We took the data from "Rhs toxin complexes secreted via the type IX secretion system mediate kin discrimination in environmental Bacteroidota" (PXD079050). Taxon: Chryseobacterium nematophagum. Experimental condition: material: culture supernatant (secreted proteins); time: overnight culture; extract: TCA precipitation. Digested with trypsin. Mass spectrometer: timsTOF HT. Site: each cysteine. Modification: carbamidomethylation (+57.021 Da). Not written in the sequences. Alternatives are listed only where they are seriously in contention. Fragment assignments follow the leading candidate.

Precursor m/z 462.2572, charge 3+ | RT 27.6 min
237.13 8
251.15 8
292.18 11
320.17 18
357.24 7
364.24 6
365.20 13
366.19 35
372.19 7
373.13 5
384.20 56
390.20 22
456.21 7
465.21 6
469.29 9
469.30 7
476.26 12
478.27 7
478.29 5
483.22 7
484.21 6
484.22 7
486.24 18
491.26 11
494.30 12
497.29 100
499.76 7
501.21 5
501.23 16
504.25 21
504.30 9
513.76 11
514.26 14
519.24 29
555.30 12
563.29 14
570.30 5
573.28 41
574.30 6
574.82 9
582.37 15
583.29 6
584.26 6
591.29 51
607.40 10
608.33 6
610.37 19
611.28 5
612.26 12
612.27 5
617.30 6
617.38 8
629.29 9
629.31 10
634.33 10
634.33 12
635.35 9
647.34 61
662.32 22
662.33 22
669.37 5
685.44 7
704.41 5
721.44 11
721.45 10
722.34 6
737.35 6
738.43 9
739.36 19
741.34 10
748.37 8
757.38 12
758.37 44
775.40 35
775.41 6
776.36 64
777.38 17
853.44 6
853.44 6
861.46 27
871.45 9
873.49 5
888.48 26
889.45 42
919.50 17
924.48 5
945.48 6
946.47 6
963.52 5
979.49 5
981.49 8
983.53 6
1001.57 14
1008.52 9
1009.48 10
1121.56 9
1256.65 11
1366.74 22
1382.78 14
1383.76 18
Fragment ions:
237.13,b2+
366.19,b3-H2O+
372.19,y3-H2O+
384.20,b3+
390.20,y3+
469.29,a4+
497.29,b4+
501.23,y4-H2O+
519.24,y4+
555.30,b9++
574.82,y9++
582.37,a5+
610.37,b5+
647.34,y5+
738.43,b6+
757.38,y6-H2O+
758.37,y6-NH3+
775.40,y6+
871.45,y7-NH3+
888.48,y7+
1001.57,y8+
Candidate: HVFIIQKENEK
Conf.: 99%
Competing matches: n/a
Molecular formula: C63H101N17O18
Calculated mass: 1383.7510 Da
Precursor mass error: -0.9 ppm
Share of listed intensity explained: 37%
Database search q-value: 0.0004
Protein match: Thioredoxin family protein (D1632_02510, A0A3M7LGZ9)
Protein's organism: Chryseobacterium nematophagum
Termini: one end was not made by the enzyme
Residues the ladder does not order: H1-V2, E10-K11